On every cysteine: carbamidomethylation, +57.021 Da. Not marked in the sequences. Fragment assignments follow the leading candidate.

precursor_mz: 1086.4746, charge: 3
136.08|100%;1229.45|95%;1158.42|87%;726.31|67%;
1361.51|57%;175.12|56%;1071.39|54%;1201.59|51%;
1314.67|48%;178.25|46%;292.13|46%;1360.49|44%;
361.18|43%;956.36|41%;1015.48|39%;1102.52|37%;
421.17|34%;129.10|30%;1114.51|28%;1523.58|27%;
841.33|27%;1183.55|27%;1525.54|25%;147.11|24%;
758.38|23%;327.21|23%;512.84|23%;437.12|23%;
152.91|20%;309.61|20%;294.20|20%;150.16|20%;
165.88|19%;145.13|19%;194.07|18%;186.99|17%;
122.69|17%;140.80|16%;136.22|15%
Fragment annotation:
| m/z | ion |
|---|---|
| 175.12 | y1 |
| 361.18 | y3 |
| 726.31 | y6 |
| 841.33 | y7 |
| 421.17 | y7^2 |
| 956.36 | y8 |
| 1071.39 | y9 |
| 1158.42 | y10 |
| 1229.45 | y11 |
| 1360.49 | y12 |
| 758.38 | b6 |
| 1102.52 | b9 |
| 1201.59 | b10 |
| 1314.67 | b11 |
| 292.13 | internal YQ |
| 136.08 | Imm-Y |
| 1361.51 | y12 13C |
Top hit: KLCDQIEQSVIYQEYMASDDDSYDADR
Confidence in the match: 90%
Mods: only the fixed ones | Formula: C136H205N35O54S2 | Mass error: +6.4 ppm | Cleavages seen: 13 of 26 | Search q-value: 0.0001 | Measured neutral mass: 3256.402 Da

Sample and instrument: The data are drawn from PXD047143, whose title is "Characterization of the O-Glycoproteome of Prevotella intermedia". The sample was sourced from Prevotella intermedia ATCC 25611 = DSM 20706. Experimental condition: strain: ATCC 25611. Peptides were produced with trypsin as the protease. These spectra were measured on Orbitrap Fusion Lumos.